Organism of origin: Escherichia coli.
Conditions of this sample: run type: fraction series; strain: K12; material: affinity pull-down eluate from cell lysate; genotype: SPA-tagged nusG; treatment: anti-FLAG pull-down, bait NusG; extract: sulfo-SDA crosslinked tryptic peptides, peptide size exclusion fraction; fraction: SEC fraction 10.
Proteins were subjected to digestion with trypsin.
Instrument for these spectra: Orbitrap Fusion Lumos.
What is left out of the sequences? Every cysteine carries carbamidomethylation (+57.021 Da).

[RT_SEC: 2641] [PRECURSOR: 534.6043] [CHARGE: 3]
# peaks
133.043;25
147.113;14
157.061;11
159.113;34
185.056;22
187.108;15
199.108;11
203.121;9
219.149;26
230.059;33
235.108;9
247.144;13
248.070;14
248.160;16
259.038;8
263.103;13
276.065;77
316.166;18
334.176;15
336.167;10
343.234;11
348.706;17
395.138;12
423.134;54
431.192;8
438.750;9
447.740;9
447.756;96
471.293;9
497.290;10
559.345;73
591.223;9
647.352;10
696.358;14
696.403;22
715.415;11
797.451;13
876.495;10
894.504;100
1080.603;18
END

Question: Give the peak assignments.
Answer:
y1: 147.113
y2: 248.160
y5: 559.345
y6: 696.403
y6++: 348.706
y7: 797.451
y8: 894.504
y8++: 447.756
y9++: 497.290
y10: 1080.603
b2: 276.065
b3: 423.134
y3-H2O: 343.234
y8-H2O: 876.495
y8-H2O++: 438.750
b5-H2O: 591.223
a1: 133.043
a2: 248.070
a3: 395.138
int VS-CO: 159.113
int VS: 187.108
int PT: 199.108
int FV-CO: 219.149
int DF-CO: 235.108
int FV: 247.144
int DF: 263.103
int FVS-H2O: 316.166
int FVS: 334.176
int PTH: 336.167
int PTHPTI: 647.352

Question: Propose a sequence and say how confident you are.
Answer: CDFVSVPTHPTITK [99%]

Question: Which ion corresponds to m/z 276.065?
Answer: It is b2 at m/z 276.065: the first 2 residues (CD), charge 1+.

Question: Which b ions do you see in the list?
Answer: b2 and b3.